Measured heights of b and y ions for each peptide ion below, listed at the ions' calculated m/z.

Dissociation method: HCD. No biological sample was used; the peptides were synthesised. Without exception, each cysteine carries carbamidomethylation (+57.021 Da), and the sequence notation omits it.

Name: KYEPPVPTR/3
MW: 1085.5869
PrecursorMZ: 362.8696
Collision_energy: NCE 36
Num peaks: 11
175.119 43 y1+
187.113 7 y3++
211.108 1 b3++
276.167 16 y2+
292.166 9 b2+
373.219 100 y3+
421.208 39 b3+
518.261 44 b4+
569.341 2 y5+
615.314 1 b5+
714.382 1 b6+

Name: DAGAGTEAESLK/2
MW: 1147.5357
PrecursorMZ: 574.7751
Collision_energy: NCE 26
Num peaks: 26
147.113 4 y1+
187.071 34 b2+
244.093 70 b3+
260.197 2 y2+
315.130 27 b4+
338.679 1 y6++
347.229 9 y3+
372.151 6 b5+
389.203 1 y7++
417.714 3 y8++
453.232 1 y9++
476.271 5 y4+
481.743 9 y10++
517.262 3 y11++
547.309 12 y5+
602.242 1 b7+
673.279 1 b8+
676.351 19 y6+
777.399 19 y7+
802.321 1 b9+
834.420 100 y8+
889.353 1 b10+
905.457 18 y9+
962.479 44 y10+
1002.437 1 b11+
1033.516 1 y11+

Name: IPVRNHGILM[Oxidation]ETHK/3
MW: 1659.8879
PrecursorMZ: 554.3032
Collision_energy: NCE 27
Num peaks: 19
147.113 20 y1+
284.172 5 y2+
359.211 9 b6++
385.219 4 y3+
387.722 36 b7++
444.264 35 b8++
472.747 13 y8++
500.806 7 b9++
514.262 4 y4+
574.324 4 b10++
638.845 5 b11++
661.297 10 y5+
689.369 5 b12++
717.415 12 b6+
725.883 16 y12++
757.898 11 b13++
774.409 100 y13++
944.487 8 y8+
1000.605 3 b9+

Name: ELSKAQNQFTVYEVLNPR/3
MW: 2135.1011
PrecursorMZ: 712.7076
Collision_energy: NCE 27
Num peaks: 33
175.119 6 y1+
243.134 9 b2+
272.172 32 y2+
329.182 1 b6++
330.166 1 b3+
386.215 44 y3+
445.740 10 y7++
450.233 8 b8++
458.261 2 b4+
499.299 43 y4+
523.767 6 b9++
529.298 2 b5+
574.291 10 b10++
598.367 46 y5+
623.825 5 b11++
705.357 4 b12++
727.410 55 y6+
740.383 1 y12++
769.878 7 b13++
771.400 4 b7+
804.412 2 y13++
819.412 4 b14++
890.473 100 y7+
899.458 12 b8+
947.495 7 y16++
989.541 27 y8+
1046.526 5 b9+
1090.589 28 y9+
1147.574 5 b10+
1237.658 6 y10+
1246.643 9 b11+
1409.706 1 b12+
1538.749 1 b13+

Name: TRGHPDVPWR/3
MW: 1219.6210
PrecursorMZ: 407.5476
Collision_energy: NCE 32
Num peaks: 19
158.092 6 b3++
175.119 36 y1+
226.622 13 b4++
229.629 11 y3++
258.156 6 b2+
275.148 2 b5++
315.178 6 b3+
332.662 77 b6++
361.198 13 y2+
382.196 4 b7++
385.203 16 y6++
430.722 2 b8++
452.236 97 b4+
458.251 100 y3+
557.319 52 y4+
664.316 15 b6+
672.346 38 y5+
763.385 2 b7+
769.399 11 y6+

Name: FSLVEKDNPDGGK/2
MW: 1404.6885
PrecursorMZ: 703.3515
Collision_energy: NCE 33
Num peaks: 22
147.113 20 y1+
204.134 14 y2+
235.108 33 b2+
261.156 63 y3+
348.192 22 b3+
376.183 13 y4+
415.704 7 y8++
447.260 11 b4+
473.235 50 y5+
480.225 6 y9++
529.759 22 y10++
586.301 31 y11++
587.278 36 y6+
629.817 36 y12++
819.425 9 b7+
830.400 50 y8+
933.468 13 b8+
959.443 100 y9+
1058.511 51 y10+
1145.547 7 b10+
1171.595 13 y11+
1258.627 8 y12+

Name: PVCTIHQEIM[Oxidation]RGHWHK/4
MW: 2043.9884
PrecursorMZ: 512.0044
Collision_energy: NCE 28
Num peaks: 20
147.113 37 y1+
197.128 28 b2+
284.172 7 y2+
354.679 21 b6++
357.159 12 b3+
480.236 10 b12+++
483.229 9 b8++
484.238 23 y7++
492.242 27 y11+++
525.922 7 b13+++
540.780 9 y8++
571.291 8 b5+
605.301 20 y9++
607.310 12 y4+
616.963 100 y14+++
633.635 12 b15+++
649.986 70 y15+++
669.330 39 y10++
737.860 14 y11++
788.380 9 b13++

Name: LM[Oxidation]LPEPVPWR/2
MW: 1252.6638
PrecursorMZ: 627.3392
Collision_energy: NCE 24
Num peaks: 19
175.119 2 y1+
261.127 70 b2+
361.198 1 y2+
374.211 50 b3+
440.737 9 y7++
458.251 22 y3+
471.264 1 b4+
497.279 19 y8++
557.319 1 y4+
570.797 2 y9++
600.306 5 b5+
654.372 17 y5+
783.415 4 y6+
796.427 9 b7+
880.468 100 y7+
893.480 1 b8+
993.552 30 y8+
1079.559 1 b9+
1140.587 1 y9+

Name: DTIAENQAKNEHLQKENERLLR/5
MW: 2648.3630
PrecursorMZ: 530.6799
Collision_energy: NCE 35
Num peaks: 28
175.119 77 y1+
201.147 3 y3++
217.082 100 b2+
279.198 15 y4++
288.203 9 y2+
330.166 6 b3+
400.741 24 y6++
401.287 6 y3+
433.589 10 y10+++
465.262 14 y7++
479.276 33 y11+++
522.290 43 y12+++
529.309 45 y8++
557.388 4 y4+
560.304 35 y13+++
593.339 84 y9++
603.003 54 y14+++
626.682 99 y15+++
649.881 82 y10++
669.368 16 y16+++
707.382 77 y17+++
718.410 44 y11++
750.396 40 y18+++
774.075 50 y19+++
782.931 21 y12++
839.953 45 y13++
904.000 20 y14++
939.519 24 y15++

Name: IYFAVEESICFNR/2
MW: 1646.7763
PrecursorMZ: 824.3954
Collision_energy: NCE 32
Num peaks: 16
175.119 16 y1+
277.155 69 b2+
289.162 5 y2+
424.223 32 b3+
436.230 11 y3+
495.260 15 b4+
594.329 3 b5+
596.261 25 y4+
709.345 14 y5+
796.377 49 y6+
925.420 55 y7+
1054.462 100 y8+
1153.531 59 y9+
1224.568 52 y10+
1371.636 49 y11+
1534.699 4 y12+

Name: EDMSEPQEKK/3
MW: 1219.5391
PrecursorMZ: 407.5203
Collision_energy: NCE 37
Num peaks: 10
147.113 24 y1+
245.077 7 b2+
275.208 30 y2+
315.184 47 y5++
404.250 19 y3+
423.222 2 y7++
532.309 14 y4+
629.362 100 y5+
758.404 2 y6+
845.436 17 y7+

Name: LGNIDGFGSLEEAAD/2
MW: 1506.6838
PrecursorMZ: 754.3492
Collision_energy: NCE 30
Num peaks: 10
134.045 59 y1+
205.082 100 y2+
285.156 30 b3+
398.240 17 b4+
513.267 21 b5+
717.357 33 b7+
861.410 22 b9+
974.494 18 b10+
1103.537 31 b11+
1232.579 30 b12+

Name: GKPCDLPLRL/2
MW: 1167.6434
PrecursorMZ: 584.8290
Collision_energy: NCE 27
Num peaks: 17
186.124 10 b2+
283.176 1 b3+
288.203 1 y2+
401.287 1 y3+
443.207 1 b4+
443.744 1 y7++
492.271 100 y8++
498.340 6 y4+
519.282 1 b9++
556.318 1 y9++
558.234 2 b5+
611.424 5 y5+
671.318 1 b6+
726.451 6 y6+
881.455 1 b8+
886.482 5 y7+
983.534 29 y8+